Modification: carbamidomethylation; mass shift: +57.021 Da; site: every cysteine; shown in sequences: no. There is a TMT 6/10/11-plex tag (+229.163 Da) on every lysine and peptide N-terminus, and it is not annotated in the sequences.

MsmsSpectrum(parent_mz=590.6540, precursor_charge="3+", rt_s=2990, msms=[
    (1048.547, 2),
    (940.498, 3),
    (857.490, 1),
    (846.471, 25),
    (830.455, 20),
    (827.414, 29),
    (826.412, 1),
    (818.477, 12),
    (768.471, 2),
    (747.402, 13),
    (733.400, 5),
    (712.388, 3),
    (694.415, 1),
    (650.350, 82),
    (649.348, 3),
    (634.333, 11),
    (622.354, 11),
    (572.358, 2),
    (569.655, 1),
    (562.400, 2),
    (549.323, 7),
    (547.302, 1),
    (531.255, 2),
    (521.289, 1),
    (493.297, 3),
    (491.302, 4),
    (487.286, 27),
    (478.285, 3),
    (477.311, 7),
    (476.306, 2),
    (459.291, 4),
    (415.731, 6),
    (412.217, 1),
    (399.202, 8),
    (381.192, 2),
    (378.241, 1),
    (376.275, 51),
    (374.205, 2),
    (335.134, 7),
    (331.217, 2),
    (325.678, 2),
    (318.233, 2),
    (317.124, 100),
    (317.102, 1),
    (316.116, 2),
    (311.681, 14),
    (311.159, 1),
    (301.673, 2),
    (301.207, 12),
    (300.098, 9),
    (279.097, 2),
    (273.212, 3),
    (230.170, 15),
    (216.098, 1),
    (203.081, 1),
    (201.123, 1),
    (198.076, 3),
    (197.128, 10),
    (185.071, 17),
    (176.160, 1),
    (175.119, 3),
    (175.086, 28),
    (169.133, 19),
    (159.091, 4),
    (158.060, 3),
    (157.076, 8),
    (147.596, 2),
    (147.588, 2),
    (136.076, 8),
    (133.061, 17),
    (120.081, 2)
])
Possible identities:
1. TFAYDIPVSQIMR (confidence 99%)
PTMs: only the fixed ones
Monoisotopic mass: 1768.9385 Da
Mass error: +1.0 ppm
Order not fixed by the main ion series: Q10-M12
Peak labels:
175.119	y1
547.302	y4
634.333	y5
733.400	y6
830.455	y7
415.731	y7++
331.217	b1
478.285	b2
549.323	b3
712.388	b4
827.414	b5
940.498	b6
120.081	F immonium
136.076	Y immonium
230.170	cleaved tag

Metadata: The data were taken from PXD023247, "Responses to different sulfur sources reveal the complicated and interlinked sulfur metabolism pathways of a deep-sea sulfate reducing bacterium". The sample under study is from Oceanidesulfovibrio marinus. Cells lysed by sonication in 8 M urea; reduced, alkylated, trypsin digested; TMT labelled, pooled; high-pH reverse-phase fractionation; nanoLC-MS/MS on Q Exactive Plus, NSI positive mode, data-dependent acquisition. Peptides were generated by digestion with trypsin. Measured on Q Exactive Plus (HCD).